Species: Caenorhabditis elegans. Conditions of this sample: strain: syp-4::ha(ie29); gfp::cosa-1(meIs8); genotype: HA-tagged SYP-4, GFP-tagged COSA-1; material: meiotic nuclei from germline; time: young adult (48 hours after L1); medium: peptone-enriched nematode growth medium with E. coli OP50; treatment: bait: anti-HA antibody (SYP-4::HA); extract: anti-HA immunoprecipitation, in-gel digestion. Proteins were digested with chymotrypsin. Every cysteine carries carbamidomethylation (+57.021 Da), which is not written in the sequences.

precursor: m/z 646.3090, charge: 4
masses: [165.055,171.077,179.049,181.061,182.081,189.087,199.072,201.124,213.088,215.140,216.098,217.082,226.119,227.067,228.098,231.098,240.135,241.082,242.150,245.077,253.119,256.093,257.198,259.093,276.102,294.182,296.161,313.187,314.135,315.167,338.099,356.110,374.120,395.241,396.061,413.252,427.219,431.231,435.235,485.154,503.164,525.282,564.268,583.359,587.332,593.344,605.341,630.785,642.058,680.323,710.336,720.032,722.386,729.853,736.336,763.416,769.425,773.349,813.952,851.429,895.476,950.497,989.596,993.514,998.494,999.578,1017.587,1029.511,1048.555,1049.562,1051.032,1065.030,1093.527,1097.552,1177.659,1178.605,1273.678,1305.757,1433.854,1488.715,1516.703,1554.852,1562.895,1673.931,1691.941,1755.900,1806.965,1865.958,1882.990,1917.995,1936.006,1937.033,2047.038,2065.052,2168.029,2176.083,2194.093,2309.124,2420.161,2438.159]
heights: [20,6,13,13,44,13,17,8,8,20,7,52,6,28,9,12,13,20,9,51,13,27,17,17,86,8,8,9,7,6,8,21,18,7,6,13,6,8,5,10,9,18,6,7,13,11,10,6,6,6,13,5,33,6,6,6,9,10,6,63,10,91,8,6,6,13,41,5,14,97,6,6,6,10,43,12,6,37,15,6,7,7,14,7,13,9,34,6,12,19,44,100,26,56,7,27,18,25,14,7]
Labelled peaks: 182.08 y1, 189.09 int(SE-CO), 199.07 int(SE-H2O), 217.08 int(SE), 227.07 int(ED-H2O), 231.10 int(EE-CO), 241.08 int(EE-H2O), 245.08 int(ED), 253.12 y2, 256.09 b3-H2O, 257.20 int(KK), 259.09 int(EE), 356.11 int(EDE-H2O), 374.12 int(EDE), 503.16 int(EDEE), 525.28 y9++, 593.34 y5, 642.06 p-NH3++++, 722.39 y6, 851.43 y7, 895.48 y15-NH3++, 950.50 y8, 1049.56 y9, 1097.55 y18++, 1177.66 y10, 1305.76 y11, 1433.85 y12, 1562.90 y13, 1673.93 y14-H2O, 1691.94 y14, 1806.97 y15, 1918.00 y16-H2O, 1936.01 y16, 2047.04 y17-H2O, 2065.05 y17, 2176.08 y18-H2O, 2194.09 y18, 2309.12 y19, 2420.16 y20-H2O, 2438.16 y20
Best candidate: GSEDEEEDEEKKKVVEERLAAY
Certainty: 99%
Modified residues: none
Molecular formula: C108H172N28O45
Monoisotopic mass: 2581.2031 Da
Explained intensity: 61%
Cleavages seen: 18 of 21
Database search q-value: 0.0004
Organism: Caenorhabditis elegans
Order not shown by the fragments: G1-S2, R18-A20